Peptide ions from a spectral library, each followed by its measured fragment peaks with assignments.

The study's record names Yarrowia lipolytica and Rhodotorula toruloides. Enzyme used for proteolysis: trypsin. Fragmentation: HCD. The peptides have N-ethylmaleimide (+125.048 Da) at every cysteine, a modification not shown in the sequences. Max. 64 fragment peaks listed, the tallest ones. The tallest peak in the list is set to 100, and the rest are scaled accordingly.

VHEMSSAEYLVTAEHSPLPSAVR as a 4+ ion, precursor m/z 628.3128
110.071   8% = imm(H)
136.075   60% = imm(Y)
175.118   7% = y1
185.165   5%
225.098   5% = internal-HS
237.134   11% = b2
249.160   8%
265.158   18% = y5 2+
299.135   6%
346.159   5%
364.169   5%
366.177   10% = b3
370.208   8%
398.203   19%
432.258   9% = y4
435.242   8%
436.184   6% = b8 2+
444.216   11%
445.227   18%
462.236   5%
463.237   15%
473.267   9% = y9-H2O 2+
481.240   8%
482.272   17% = y9 2+
497.218   7% = b4
499.250   6%
510.268   5%
511.217   6%
517.716   9% = b9 2+
526.225   10%
529.309   56% = y5
531.241   5%
538.265   5%
574.259   6% = b10 2+
582.308   16% = y11 2+
584.257   7%
592.275   10%
595.284   5%
600.300   14%
610.288   40%
623.829   18% = y12-H2O 2+
625.297   9%
632.836   76% = y12 2+
653.273   7% = b6-H2O
671.282   8% = b6
673.366   19% = y13-H2O 2+
682.370   100% = y13 2+
702.328   5%
724.308   12% = b7-H2O
729.905   7% = y14-H2O 2+
738.913   36% = y14 2+
739.441   63% = y7
742.320   16% = b7
820.443   27% = y15 2+
826.478   34% = y8
871.361   84% = b8
877.397   6% = b16-H2O 2+
884.968   5% = y16 2+
886.401   11% = b16 2+
963.538   16% = y9
1006.433   6% = a9
1034.424   54% = b9
1092.577   5% = y10
1147.509   17% = b10
Confidence in the match: 0.99

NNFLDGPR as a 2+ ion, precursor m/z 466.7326
112.087   2% = imm(R-NH3)
120.081   19% = imm(F)
136.076   2%
142.061   4%
157.108   3% = y1-H2O
167.045   5%
170.056   3%
175.119   8% = y1
178.318   2%
184.072   21%
195.040   12%
201.098   6% = a2
211.082   2% = b2-H2O
212.067   25% = b2-NH3
229.093   43% = b2
233.165   3%
234.124   6% = internal-NF-CO
255.145   2% = y2-NH3
262.119   2% = internal-NF
272.103   5%
272.172   5% = y2
297.087   2%
300.099   5%
311.208   2%
312.167   4% = y3-NH3
314.114   8%
329.194   100% = y3
331.141   9%
340.166   3%
341.125   2%
342.109   14%
352.691   2% = y6 2+
353.230   6%
358.153   2% = b3-H2O
359.136   17% = b3-NH3
376.162   20% = b3
385.188   2%
392.686   5%
409.185   4%
410.174   2%
419.202   3%
424.293   5%
426.211   7% = y4-H2O
427.197   9% = y4-NH3
438.320   4%
440.704   3%
441.193   4%
444.222   75% = y4
449.215   2%
449.707   17%
454.206   3%
458.221   9% = prec-NH3 2+
472.217   2% = b4-NH3
539.296   5% = y5-H2O
540.282   2% = y5-NH3
557.306   83% = y5
567.290   2%
704.374   78% = y6
714.357   3%
801.391   9% = y7-NH3
811.374   8%
818.416   9% = y7
828.401   19%
829.386   3%
Confidence in the match: 0.99